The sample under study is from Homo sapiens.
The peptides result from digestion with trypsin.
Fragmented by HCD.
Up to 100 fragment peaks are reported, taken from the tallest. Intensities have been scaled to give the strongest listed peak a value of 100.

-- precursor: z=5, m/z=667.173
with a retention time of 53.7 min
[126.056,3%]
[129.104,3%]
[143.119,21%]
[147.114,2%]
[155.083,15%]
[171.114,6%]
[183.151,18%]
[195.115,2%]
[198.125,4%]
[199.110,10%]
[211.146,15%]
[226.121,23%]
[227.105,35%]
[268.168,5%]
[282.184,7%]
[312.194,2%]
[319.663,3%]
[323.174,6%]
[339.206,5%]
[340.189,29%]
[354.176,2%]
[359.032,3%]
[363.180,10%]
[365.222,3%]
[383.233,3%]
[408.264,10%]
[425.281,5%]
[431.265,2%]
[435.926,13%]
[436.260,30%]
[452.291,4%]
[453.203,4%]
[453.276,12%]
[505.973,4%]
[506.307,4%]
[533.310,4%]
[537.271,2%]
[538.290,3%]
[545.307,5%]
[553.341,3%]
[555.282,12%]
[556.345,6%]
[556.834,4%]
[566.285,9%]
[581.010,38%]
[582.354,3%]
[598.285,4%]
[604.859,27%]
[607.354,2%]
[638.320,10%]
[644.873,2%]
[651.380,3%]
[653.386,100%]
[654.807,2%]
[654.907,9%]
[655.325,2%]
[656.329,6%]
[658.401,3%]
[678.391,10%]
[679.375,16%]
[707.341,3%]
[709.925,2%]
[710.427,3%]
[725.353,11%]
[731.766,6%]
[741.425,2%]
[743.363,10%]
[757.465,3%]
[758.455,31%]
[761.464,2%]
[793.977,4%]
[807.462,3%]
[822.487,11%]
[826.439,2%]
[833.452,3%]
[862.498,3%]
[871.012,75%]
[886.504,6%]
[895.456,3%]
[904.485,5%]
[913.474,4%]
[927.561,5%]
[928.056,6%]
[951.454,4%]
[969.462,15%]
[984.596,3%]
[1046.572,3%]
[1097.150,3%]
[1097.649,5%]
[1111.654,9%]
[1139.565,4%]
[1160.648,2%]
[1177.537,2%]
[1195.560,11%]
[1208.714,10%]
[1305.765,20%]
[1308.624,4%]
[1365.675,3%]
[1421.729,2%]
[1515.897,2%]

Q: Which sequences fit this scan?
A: {"GIPLATGDTSPEPELLPGAPLPPPKEVINGNIK": 0.99}

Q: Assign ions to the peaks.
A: y1-H2O = 129.104 | a2 = 143.119 | y1 = 147.114 | internal-PG = 155.083 | b2 = 171.114 | internal-IP-CO = 183.151 | internal-PP = 195.115 | internal-PE-CO = 199.110 | internal-IP = 211.146 | internal-PGA = 226.121 | internal-PE = 227.105 | b3 = 268.168 | internal-PLA = 282.184 | internal-PGAP = 323.174 | internal-LPGA = 339.206 | internal-PEL = 340.189 | internal-PLAT = 383.233 | y4 = 431.265 | y12^3 = 435.926 | internal-PGAPL = 436.260 | b5 = 452.291 | internal-PEPE = 453.203 | internal-PELL = 453.276 | y14^3 = 505.973 | y14^3 isotope = 506.307 | internal-PGAPLP = 533.310 | y5 = 545.307 | b6 = 553.341 | internal-PLATGD = 555.282 | internal-PEPEL = 566.285 | y17^3 = 581.010 | y11^2 = 604.859 | internal-PELLPG = 607.354 | y12-NH3^2 = 644.873 | y12^2 = 653.386 | y6 = 658.401 | internal-PEPELL = 679.375 | y13^2 = 709.925 | y13^2 isotope = 710.427 | y21^3 = 731.766 | y7 = 757.465 | y14^2 = 758.455 | y15^2 = 793.977 | y16^2 = 822.487 | b9 = 826.439 | y17-NH3^2 = 862.498 | y17^2 = 871.012 | y8 = 886.504 | b10-H2O = 895.456 | b10 = 913.474 | y18^2 = 927.561 | y18^2 isotope = 928.056 | y21^2 = 1097.150 | y21^2 isotope = 1097.649 | y10 = 1111.654 | b12 = 1139.565 | y11 = 1208.714 | y12 = 1305.765 | b14 = 1365.675 | y14 = 1515.897

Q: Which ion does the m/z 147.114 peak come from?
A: Identity of m/z 147.114: y1 - the last residue (K), charge 1+.

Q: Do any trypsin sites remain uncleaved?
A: 1 (after K25).

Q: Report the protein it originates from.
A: Eukaryotic translation initiation factor 3 subunit G (EIF3G, O75821), residues 33 to 65.

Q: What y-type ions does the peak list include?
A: y1, y4, y5, y6, y7, y8, y10, y11, y12, y13, y14, y15, y16, y17, y18 and y21.